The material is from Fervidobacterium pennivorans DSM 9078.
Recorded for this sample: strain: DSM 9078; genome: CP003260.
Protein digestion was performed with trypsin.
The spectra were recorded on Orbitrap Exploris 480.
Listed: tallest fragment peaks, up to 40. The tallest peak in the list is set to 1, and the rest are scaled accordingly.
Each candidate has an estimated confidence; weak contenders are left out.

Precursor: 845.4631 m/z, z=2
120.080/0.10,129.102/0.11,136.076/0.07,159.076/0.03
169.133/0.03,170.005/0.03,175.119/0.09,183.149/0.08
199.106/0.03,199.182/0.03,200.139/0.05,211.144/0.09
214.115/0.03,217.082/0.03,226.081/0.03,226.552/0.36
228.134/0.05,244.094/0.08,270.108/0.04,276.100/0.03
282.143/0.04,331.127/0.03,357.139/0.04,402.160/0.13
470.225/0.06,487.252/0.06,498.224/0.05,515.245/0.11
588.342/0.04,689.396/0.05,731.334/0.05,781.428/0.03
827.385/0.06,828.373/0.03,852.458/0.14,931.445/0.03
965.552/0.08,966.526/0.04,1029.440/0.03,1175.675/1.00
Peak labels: imm Y (136.08) | b2 (159.08) | y1 (175.12) | int(IP-CO) (183.15) | int(NI-CO) (200.14) | int(IP) (211.14) | int(SE) (217.08) | int(EN-H2O) (226.08) | int(NI) (228.13) | int(EN) (244.09) | b3-H2O (270.11) | int(SEN) (331.13) | b4 (402.16) | a5 (487.25) | b5-NH3 (498.22) | b5 (515.25) | y5 (588.34) | y6 (689.40) | y7 (852.46) | y8 (965.55) | y10 (1175.68)
Matches: {"ASENIPLIYTVNSLR": "weak, 50%", "ASENLPLIYTVNSLR": "weak, 50%"}
Leucine and isoleucine cannot be told apart here.
Observed mass: 1688.912 Da